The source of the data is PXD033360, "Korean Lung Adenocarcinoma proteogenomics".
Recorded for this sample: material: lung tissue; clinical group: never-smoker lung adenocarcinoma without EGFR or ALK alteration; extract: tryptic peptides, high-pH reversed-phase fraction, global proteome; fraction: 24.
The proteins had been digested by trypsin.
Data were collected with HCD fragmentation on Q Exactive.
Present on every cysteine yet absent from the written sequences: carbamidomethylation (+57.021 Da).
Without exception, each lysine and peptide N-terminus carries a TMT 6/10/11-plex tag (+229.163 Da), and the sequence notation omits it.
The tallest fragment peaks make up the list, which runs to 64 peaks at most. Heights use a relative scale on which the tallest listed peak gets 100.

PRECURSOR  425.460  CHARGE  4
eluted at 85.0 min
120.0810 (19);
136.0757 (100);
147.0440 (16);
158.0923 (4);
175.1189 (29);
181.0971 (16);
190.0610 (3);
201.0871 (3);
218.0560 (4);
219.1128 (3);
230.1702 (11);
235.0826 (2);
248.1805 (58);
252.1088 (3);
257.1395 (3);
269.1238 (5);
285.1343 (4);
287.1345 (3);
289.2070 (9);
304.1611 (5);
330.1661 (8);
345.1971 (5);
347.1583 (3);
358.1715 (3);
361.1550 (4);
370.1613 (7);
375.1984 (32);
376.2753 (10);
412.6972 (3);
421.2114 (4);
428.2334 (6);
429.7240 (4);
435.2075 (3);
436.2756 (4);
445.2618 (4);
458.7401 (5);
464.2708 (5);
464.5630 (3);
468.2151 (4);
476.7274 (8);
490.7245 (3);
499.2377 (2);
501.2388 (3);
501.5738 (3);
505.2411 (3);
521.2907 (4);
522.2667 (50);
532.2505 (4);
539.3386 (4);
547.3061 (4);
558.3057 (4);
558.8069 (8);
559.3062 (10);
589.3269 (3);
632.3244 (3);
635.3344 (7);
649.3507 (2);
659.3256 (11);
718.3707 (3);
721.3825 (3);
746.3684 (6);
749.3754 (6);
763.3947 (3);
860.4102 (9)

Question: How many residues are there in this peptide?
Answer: A total of 12 residues.

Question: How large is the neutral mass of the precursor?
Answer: 1697.811 Da, found by subtracting 1.00728 from the m/z and multiplying the difference by 4.

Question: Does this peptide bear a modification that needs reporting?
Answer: No reportable modification.

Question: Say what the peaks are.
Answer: immonium Y (136.0757), y4 (522.2667), y3 (375.1984), y1 (175.1189), immonium F (120.0810), tag ion (230.1702), y5 (659.3256), y5^2+ (330.1661), y2 (304.1611), y1-NH3 (158.0923), int(HF) (285.1343), b2 (521.2907), int(FA) (219.1128), y2-NH3 (287.1345), y4-NH3 (505.2411), y3-NH3 (358.1715), int(AE) (201.0871), int(NH) (252.1088), y7-H2O^2+ (435.2075), int(HF-CO) (257.1395)

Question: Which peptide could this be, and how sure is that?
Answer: YQSFGNNHFAER
Estimated probability: 99%

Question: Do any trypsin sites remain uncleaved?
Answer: Missed sites: 0.

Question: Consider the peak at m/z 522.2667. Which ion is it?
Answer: The m/z 522.2667 peak is y4, meaning the last 4 residues (FAER), charge 1+.

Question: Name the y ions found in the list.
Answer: y1, y2, y3, y4 and y5.

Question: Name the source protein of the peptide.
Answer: UDP-glucuronosyltransferase 1A6 (UGT1A6, P19224), residues 91 to 102.